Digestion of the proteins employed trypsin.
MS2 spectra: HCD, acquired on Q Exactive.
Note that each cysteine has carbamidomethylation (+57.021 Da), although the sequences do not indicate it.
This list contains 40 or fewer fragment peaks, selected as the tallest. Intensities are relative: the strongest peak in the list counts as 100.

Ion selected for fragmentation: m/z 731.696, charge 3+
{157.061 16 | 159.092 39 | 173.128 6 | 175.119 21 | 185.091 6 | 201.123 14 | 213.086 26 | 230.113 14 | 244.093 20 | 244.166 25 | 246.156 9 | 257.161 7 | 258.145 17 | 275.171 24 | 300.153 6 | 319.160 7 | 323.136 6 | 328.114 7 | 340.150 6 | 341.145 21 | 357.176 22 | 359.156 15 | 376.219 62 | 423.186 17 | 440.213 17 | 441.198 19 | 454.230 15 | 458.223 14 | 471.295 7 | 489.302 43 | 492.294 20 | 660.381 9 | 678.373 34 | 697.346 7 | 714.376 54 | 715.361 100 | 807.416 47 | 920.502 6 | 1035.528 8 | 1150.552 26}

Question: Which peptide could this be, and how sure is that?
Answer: {"ETQILNCALDDIEWFVAR": 0.99}

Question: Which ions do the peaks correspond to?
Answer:
159.092 imm W
175.119 y1
213.086 b2-H2O
246.156 y2
341.145 b3-H2O
359.156 b3
454.230 b4-H2O
492.294 y4
678.373 y5
807.416 y6
920.502 y7
1035.528 y8
1150.552 y9

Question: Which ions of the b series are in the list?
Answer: b3.